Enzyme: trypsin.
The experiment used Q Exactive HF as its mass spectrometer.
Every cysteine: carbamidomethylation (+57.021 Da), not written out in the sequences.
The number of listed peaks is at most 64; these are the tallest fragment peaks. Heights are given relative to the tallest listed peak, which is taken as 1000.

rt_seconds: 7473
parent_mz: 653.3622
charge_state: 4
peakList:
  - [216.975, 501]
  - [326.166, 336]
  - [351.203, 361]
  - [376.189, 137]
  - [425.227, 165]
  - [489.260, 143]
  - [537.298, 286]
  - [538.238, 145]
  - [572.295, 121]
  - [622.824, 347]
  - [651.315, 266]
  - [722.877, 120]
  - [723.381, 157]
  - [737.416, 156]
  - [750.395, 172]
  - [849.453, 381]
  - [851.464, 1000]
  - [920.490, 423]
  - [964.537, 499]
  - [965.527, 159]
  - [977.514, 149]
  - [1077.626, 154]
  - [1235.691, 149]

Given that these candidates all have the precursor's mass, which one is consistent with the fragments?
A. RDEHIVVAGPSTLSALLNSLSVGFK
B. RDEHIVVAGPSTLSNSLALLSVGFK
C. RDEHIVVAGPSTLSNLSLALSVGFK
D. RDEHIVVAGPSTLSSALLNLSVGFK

It is A, RDEHIVVAGPSTLSALLNSLSVGFK.

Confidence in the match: 0.99
Peak annotations: b5++ 326.166, y3+ 351.203, b7++ 425.227, b9++ 489.260, y5+ 537.298, b4+ 538.238, b11-H2O++ 572.295, b12-H2O++ 622.824, b5+ 651.315, b14-H2O++ 722.877, b14-NH3++ 723.381, y7+ 737.416, b6+ 750.395, b7+ 849.453, y8+ 851.464, b8+ 920.490, y9+ 964.537, b9+ 977.514, y10+ 1077.626, y12+ 1235.691